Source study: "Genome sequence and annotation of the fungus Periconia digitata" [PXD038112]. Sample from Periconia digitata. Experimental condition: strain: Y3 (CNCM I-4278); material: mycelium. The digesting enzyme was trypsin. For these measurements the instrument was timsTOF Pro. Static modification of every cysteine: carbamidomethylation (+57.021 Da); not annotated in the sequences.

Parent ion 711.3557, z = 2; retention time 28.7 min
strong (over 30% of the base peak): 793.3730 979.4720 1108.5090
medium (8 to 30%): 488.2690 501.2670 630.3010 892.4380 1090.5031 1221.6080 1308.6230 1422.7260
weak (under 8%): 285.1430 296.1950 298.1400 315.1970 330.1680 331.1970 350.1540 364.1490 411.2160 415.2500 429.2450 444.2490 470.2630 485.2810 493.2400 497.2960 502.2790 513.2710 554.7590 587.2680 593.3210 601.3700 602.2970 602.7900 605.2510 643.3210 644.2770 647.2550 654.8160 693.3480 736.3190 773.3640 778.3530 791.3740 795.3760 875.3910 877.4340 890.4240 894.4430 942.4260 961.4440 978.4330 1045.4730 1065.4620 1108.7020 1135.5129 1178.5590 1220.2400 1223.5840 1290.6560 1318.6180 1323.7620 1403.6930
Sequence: ISLESVYEGEAPK 0.99
Precursor mass error: -8.2 ppm | Explained intensity: 66% | Backbone bonds with an ion: 11 of 12 | Source protein: Coronin (PDIGIT_LOCUS10361, A0A9W4XX81) | Protein positions: 394-406 | Organism: Periconia digitata | Neutral mass: 1420.697 Da | Order taken from the database: P12-K13
Ions assigned:
| m/z | ion |
|---|---|
| 296.1950 | b3-H2O |
| 298.1400 | int(EAP) |
| 315.1970 | y3 |
| 444.2490 | y4 |
| 501.2670 | y5 |
| 554.7590 | y10++ |
| 602.2970 | y11-H2O++ |
| 602.7900 | y11-NH3++ |
| 630.3010 | y6 |
| 654.8160 | y12++ |
| 793.3730 | y7 |
| 892.4380 | y8 |
| 961.4440 | y9-H2O |
| 979.4720 | y9 |
| 1090.5031 | y10-H2O |
| 1108.5090 | y10 |
| 1178.5590 | b11 |
| 1221.6080 | y11 |
| 1308.6230 | y12 |